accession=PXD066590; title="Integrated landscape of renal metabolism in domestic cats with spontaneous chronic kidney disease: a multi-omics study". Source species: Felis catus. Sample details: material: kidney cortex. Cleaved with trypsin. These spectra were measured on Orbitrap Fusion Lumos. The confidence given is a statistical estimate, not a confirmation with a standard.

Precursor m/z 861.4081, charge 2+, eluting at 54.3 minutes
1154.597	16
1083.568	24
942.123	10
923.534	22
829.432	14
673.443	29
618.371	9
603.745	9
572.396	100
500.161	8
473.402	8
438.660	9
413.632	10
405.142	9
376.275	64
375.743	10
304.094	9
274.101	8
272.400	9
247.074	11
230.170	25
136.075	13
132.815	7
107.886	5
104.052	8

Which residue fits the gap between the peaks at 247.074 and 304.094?
The difference is 57.020, which corresponds to glycine (G), residue mass 57.021.

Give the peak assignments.
376.275 y1
572.396 y3
673.443 y4
923.534 y6
1083.568 y7
1154.597 y8
247.074 b2
304.094 b3
405.142 b4
274.101 int(DGT)
104.052 immonium M
136.075 immonium Y
230.170 whole tag

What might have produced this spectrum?
- MDGTYAC(cam)SYTPVK(tmt) (prob. 99%)

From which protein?
Calponin-homology (CH) domain-containing protein (FLNB, A0ABI7YC43), residues 700 to 712.